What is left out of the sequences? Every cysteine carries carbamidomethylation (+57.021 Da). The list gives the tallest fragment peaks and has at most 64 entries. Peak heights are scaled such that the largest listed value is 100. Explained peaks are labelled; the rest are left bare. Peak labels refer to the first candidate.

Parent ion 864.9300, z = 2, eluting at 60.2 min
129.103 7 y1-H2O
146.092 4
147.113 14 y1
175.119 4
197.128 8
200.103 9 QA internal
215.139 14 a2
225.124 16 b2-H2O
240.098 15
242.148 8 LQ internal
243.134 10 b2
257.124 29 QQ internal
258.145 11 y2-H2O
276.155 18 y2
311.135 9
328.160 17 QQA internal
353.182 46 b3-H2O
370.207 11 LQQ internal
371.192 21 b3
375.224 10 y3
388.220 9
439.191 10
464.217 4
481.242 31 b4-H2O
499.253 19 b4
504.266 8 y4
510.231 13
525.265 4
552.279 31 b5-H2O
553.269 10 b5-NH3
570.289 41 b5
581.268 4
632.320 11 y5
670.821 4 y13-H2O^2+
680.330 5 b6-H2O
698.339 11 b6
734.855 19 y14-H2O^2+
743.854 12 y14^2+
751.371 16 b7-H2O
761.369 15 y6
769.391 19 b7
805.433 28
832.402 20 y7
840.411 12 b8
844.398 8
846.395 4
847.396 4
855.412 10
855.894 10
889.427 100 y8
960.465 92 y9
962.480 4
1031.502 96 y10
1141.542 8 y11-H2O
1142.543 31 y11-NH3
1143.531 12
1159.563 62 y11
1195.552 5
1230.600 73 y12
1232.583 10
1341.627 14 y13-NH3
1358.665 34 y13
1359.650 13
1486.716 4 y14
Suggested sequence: Q(deam)LQQAQAAGAEQEVEK, probability 99%
Formula: C71H117N21O29
Calculated mass: 1727.8326 Da
Precursor mass error: +7.4 ppm
Intensity explained: 84%
Backbone bonds with an ion: 14 of 15
Source protein: Flap endonuclease 1 (FEN1, P39748)
Residues: 110-125
Taxon: Homo sapiens
Residues whose order the peaks leave open: Q1-L2

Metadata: Origin (species): Homo sapiens. The sample: material: glioblastoma cell line cells. Fragmentation type: HCD.